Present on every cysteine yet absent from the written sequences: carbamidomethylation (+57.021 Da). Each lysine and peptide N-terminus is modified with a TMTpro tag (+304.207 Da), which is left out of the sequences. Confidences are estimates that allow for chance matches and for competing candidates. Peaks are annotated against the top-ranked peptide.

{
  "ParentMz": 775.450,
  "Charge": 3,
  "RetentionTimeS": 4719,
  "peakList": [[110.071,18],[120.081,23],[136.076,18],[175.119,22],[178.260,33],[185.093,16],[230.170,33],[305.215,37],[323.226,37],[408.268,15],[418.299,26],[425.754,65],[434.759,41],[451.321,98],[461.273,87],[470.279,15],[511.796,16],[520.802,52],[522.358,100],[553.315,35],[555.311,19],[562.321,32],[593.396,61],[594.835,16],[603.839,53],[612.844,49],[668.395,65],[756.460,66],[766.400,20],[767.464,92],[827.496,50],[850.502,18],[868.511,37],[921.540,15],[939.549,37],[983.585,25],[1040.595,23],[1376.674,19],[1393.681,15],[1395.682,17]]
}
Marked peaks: {"imm(Y)": 136.076, "whole tag": 305.215, "y1": 451.321, "y2": 522.358, "b2": 555.311, "y3": 593.396, "b3": 668.395, "y4": 756.460, "b4": 767.464, "y5": 827.496, "b5-H2O": 850.502, "b5": 868.511, "b6-H2O": 921.540, "b6": 939.549, "y7": 983.585, "b7": 1040.595}
Peptide: SYLVTATTTVGVAYAAK - 99%
Mods: only the fixed ones | Monoisotopic mass: 2323.3284 Da | Bonds covered: 12 of 16 | Source protein: Cytochrome b-c1 complex subunit Rieske, mitochondrial (Uqcrfs1, Q9CR68) | Taxon: Mus musculus | Neutral mass: 2323.328 Da | Termini: one end was not made by the enzyme

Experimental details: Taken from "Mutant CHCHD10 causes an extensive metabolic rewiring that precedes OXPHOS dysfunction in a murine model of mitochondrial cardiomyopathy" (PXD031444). Organism: Mus musculus. The sample: material: heart. Enzyme used for proteolysis: trypsin. Fragment spectra were generated by HCD and measured on Orbitrap Fusion Lumos.